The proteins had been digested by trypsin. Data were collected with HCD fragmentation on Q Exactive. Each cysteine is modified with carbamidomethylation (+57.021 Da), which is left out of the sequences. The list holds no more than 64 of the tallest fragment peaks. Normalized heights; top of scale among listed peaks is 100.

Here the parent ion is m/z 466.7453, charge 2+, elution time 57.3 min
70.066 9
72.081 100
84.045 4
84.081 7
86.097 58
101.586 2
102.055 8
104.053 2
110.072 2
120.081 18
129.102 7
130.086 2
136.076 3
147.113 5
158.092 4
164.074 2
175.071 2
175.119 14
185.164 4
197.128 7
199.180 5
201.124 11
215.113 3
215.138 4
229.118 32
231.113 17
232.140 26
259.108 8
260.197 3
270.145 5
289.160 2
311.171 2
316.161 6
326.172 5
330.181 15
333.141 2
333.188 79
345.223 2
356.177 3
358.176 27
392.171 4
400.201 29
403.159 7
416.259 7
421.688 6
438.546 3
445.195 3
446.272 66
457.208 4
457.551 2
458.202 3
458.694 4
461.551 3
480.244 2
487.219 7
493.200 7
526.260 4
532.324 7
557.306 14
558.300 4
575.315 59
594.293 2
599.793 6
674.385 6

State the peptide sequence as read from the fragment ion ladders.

The 2+ precursor at m/z 466.7453 corresponds to a neutral mass of 931.476 Da.

y ions, from the C-terminus, starting at water plus a proton (19.018):
y1 175.119: +156.101 = R
y2 232.140: +57.021 = G
y3 333.188: +101.048 = T
y4 446.272: +113.084 = L/I
y5 575.315: +129.043 = E
y6 674.385: +99.070 = V
MH+ - last y ion: 258.10 = perhaps E + E

b ladder, starting at 1.007 for a proton, read from the N-terminus:
b2 259.108: +258.101 = perhaps E + E
b3 358.176: +99.068 = V
b4 487.219: +129.043 = E

Putting the steps together: [258.101 Da]VELTGR. This is not a full sequence. Read L as L or I.

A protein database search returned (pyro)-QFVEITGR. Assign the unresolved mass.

(pyro)-QF accounts for the 258.101 gap (calc. 258.100).
Total: 931.476 Da calculated, 931.476 Da from the precursor.

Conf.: near certain
Ion assignments:
72.08: imm. V
333.19: y3
446.27: y4
575.32: y5
86.10: imm. L/I
229.12: int VE
358.18: b3
232.14: y2
120.08: imm. F
231.11: a2
330.18: a3
175.12: y1
557.31: y5-H2O
201.12: int VE-CO
102.06: imm. E
259.11: b2
197.13: int IT-H2O
487.22: b4
674.39: y6
316.16: y3-NH3
215.14: int IT
158.09: y1-NH3
84.05: a1
215.11: y2-NH3